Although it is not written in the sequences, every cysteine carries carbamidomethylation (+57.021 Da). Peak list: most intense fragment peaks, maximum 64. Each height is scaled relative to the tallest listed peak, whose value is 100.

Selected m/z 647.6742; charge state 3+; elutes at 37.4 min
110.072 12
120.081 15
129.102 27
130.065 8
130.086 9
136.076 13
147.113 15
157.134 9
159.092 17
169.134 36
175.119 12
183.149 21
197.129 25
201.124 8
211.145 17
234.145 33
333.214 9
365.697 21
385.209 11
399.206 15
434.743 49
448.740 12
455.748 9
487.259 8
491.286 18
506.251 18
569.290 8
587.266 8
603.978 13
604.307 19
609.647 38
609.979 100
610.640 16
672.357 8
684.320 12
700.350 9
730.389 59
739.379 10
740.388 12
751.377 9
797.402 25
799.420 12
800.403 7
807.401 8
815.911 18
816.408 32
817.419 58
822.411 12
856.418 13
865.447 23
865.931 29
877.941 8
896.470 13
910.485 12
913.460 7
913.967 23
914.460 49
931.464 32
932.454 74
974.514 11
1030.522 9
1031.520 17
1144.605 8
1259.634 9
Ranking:
1. IPVEDKDLVN[Deamidated]SPNWVSK (confidence 90%)
2. IPVEDKDLVNSPNWVSK via the M+1 peak (confidence 10%)
The 1 Da shift has two readings: isotope or deamidation.
Mods: deamidation on N10; Formula: C87H137N21O29; Precursor mass error: +6.0 ppm; Matched intensity: 61%; Backbone bonds with an ion: 12 of 16; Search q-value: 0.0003; Order not shown by the fragments: E4-K6, P12-W14
Ion assignments (top candidate): 147.113 is y1+; 234.145 is y2+; 333.214 is y3+; 730.389 is y6+; 365.697 is y6++; 817.419 is y7+; 932.454 is y8+; 1031.520 is y9+; 1144.605 is y10+; 1259.634 is y11+; 816.408 is y14++; 865.931 is y15++; 914.460 is y16++; 609.979 is y16+++; 211.145 is b2+; 797.402 is b7+; 399.206 is b7++; 910.485 is b8+; 455.748 is b8++; 129.102 is y1-H2O+; 130.086 is y1-NH3+; 799.420 is y7-H2O+; 800.403 is y7-NH3+; 807.401 is y14-H2O++; 183.149 is a2+; 169.134 is int PV-CO; 197.129 is int PV; 569.290 is int PVEDK; 684.320 is int PVEDKD; 159.092 is W immonium

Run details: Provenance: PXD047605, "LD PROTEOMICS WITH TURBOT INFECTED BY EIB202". The sample was sourced from Scophthalmus maximus. Sample details: material: liver lipid droplets; time: 48 hours post-injection; treatment: PBS injection (control). The digestion used trypsin. Peptides were fragmented with HCD and the spectra were recorded on Q Exactive HF.